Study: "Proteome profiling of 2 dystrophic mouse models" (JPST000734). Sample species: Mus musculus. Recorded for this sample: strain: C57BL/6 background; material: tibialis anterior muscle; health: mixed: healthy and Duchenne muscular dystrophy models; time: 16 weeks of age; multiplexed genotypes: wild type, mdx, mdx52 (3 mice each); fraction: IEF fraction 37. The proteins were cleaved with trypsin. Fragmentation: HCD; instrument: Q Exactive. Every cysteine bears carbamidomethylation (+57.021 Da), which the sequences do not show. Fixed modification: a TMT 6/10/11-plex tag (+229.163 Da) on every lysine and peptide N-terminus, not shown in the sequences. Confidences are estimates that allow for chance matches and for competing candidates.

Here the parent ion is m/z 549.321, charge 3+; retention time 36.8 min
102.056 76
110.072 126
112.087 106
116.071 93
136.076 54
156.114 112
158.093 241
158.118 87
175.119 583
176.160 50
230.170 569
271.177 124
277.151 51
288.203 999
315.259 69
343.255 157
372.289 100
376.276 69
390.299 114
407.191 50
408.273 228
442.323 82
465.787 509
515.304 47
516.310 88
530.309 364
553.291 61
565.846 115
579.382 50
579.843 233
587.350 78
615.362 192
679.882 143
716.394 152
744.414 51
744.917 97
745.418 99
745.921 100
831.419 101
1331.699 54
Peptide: LKDDEVAQ[Deamidated]LR
P(correct): 0.99
Modifications: deamidation on Q8
Elemental formula: C66[13C]8H126N16[15N]2O23
Intensity explained: 74%
Cleavages seen: 8 of 9
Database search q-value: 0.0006
From protein: L-lactate dehydrogenase B chain (Ldhb, P16125)
Location: 309-318
Organism: Mus musculus
Stretches of unproven order: K2-D3
Explained peaks:
102.056 76 imm. E
110.072 126 none
112.087 106 imm. R-NH3
116.071 93 none
136.076 54 none
156.114 112 none
158.093 241 y1-NH3+
158.118 87 none
175.119 583 y1+
176.160 50 none
230.170 569 whole tag
271.177 124 y2-NH3+
277.151 51 none
288.203 999 y2+
315.259 69 a1+
343.255 157 b1+
372.289 100 none
376.276 69 none
390.299 114 none
407.191 50 none
408.273 228 b3++
442.323 82 none
465.787 509 b4++
515.304 47 none
516.310 88 none
530.309 364 b5++
553.291 61 none
565.846 115 none
579.382 50 none
579.843 233 b6++
587.350 78 y5+
615.362 192 b7++
679.882 143 b8++
716.394 152 y6+
744.414 51 none
744.917 97 none
745.418 99 none
745.921 100 none
831.419 101 y7+
1331.699 54 none